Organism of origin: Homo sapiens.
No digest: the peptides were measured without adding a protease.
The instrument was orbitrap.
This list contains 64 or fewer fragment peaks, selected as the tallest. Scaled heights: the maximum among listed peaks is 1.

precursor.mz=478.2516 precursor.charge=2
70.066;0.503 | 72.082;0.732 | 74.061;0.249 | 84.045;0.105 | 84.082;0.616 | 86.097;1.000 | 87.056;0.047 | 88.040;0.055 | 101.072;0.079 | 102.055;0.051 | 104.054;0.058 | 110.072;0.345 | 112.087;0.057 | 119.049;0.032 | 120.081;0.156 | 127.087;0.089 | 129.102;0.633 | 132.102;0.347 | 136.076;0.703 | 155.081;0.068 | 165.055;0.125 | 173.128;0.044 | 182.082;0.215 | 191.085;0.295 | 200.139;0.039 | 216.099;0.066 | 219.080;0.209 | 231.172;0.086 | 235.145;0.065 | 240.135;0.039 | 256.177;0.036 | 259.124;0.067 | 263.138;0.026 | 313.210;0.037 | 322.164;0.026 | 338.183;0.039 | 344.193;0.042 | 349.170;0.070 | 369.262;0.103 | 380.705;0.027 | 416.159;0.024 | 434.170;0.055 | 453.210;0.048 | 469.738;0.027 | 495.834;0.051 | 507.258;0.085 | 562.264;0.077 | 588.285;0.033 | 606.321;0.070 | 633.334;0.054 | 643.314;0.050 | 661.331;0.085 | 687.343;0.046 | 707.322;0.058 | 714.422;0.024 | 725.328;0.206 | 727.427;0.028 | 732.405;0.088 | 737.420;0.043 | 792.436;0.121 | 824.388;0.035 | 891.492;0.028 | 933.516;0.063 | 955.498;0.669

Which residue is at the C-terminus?
Leucine or isoleucine, i.e. L/I.

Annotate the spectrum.
132.102  y1 +L
231.172  y2 +V
737.420  y6
219.080  b2 +M(ox)A
434.170  b4 +SQ
562.264  b5 +K
725.328  b6 +Y
824.388  b7 +V
155.081  b2-CH4SO
416.159  b4-H2O
661.331  b6-CH4SO
707.322  b6-H2O
191.085  a2
469.738  precursor-NH3++
955.498  precursor
216.099  internal-SQ
235.145  internal-YV-CO
263.138  internal-YV
344.193  internal-SQK
507.258  internal-SQKY
72.082  V immonium
84.045  Q-NH3 immonium
84.082  K-NH3 immonium
86.097  L/I immonium
101.072  Q immonium
104.054  M immonium
136.076  Y immonium

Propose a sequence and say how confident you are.
M(ox)ASQKYVL (almost certain)

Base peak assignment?
The peak at m/z 86.097 is L/I immonium: the immonium ion of leucine or isoleucine.

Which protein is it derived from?
General transcription factor 3C polypeptide 3 (GTF3C3, Q9Y5Q9), residues 780 to 787.

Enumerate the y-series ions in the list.
y1, y2 and y6.

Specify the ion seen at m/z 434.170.
Peak at m/z 434.170, assigned b4: the first 4 residues (MASQ), charge 1+.